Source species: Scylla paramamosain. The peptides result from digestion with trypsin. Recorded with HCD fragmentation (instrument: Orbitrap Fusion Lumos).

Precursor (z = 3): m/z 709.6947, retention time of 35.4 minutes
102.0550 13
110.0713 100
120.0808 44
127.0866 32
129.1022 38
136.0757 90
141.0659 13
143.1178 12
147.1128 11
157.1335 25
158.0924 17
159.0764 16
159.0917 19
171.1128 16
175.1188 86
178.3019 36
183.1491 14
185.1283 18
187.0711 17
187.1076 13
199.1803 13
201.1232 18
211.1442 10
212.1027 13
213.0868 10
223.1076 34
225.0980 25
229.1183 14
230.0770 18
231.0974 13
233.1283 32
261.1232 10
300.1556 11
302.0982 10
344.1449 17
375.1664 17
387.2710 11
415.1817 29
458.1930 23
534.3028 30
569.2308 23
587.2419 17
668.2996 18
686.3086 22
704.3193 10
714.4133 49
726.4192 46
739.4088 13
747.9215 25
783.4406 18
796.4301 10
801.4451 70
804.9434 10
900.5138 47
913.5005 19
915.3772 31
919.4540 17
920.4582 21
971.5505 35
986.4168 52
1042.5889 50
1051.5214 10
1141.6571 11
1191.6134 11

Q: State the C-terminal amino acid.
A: Arginine [R].

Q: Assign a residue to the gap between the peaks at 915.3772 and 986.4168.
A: Subtraction gives 71.0396, which matches the residue mass of alanine (A) (71.0371).

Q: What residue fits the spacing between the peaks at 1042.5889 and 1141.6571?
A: The two peaks differ by 99.0682; this matches valine (V), residue mass 99.0684.

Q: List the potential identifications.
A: SHSSSTVNDAVAAVSPTEVLR, confident, 99%

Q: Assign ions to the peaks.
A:
175.1188 → y1
387.2710 → y3
714.4133 → y6
801.4451 → y7
900.5138 → y8
971.5505 → y9
1042.5889 → y10
1141.6571 → y11
225.0980 → b2
587.2419 → b6
686.3086 → b7
915.3772 → b9
458.1930 → b9++
986.4168 → b10
158.0924 → y1-NH3
783.4406 → y7-H2O
569.2308 → b6-H2O
668.2996 → b7-H2O
143.1178 → internal-AV-CO
159.0764 → internal-DA-CO
171.1128 → internal-AV
187.0711 → internal-DA
187.1076 → internal-VS
201.1232 → internal-TV
213.0868 → internal-TE-H2O
229.1183 → internal-EV
230.0770 → internal-ND
231.0974 → internal-TE
415.1817 → internal-SPTE
102.0550 → immonium E
110.0713 → immonium H

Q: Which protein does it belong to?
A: 3'(2'),5'-bisphosphate nucleotidase 1 (O3P69_016823, A0AAW0SYT7), residues 261 to 281.

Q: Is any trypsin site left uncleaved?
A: None were missed.

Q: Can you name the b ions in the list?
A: b2, b6, b7, b9 and b10.